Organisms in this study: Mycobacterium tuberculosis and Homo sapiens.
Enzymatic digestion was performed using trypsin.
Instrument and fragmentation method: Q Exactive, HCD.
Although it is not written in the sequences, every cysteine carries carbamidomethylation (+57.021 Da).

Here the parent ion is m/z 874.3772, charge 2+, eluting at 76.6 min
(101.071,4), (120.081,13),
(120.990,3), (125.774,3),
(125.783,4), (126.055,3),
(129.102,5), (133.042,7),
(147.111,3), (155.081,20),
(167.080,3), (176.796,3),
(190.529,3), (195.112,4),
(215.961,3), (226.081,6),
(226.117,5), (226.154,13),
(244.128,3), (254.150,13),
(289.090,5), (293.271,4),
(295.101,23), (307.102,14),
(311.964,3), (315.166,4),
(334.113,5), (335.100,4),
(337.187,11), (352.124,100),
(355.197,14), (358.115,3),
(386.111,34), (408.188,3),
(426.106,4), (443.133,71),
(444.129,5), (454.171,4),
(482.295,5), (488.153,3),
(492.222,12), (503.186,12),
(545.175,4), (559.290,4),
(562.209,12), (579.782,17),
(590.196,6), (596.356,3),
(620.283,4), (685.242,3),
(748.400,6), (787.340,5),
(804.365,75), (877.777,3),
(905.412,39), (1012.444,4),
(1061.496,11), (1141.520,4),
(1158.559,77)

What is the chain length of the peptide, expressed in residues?
A total of 16 residues.

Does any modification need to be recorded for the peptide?
Yes (cyclisation to pyroglutamate on the N-terminus).

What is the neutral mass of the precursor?
Using (m/z − 1.00728) × 2, the mass is 1746.740 Da.

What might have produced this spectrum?
(-17.03)-QNCGFPGVTPSQCANK (99%)

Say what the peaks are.
- imm. Q, 101.07
- imm. F, 120.08
- y1-H2O, 129.10
- imm. C(cam), 133.04
- y1, 147.11
- int PG, 155.08
- b2, 226.08
- y2-NH3, 244.13
- int PGV, 254.15
- y3-NH3, 315.17
- int PGVT, 355.20
- a3, 358.12
- b3, 386.11
- b4-NH3, 426.11
- b4, 443.13
- y4, 492.22
- a5, 562.21
- y11^2, 579.78
- b5, 590.20
- y5, 620.28
- y7-NH3, 787.34
- y7, 804.37
- y8, 905.41
- y10, 1061.50
- y11-NH3, 1141.52
- y11, 1158.56

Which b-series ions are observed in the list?
b2, b3, b4 and b5.

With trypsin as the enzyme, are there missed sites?
There are none.

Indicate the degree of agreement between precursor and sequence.
The calculated value is m/z 874.3800, and the resulting error is -3.2 ppm.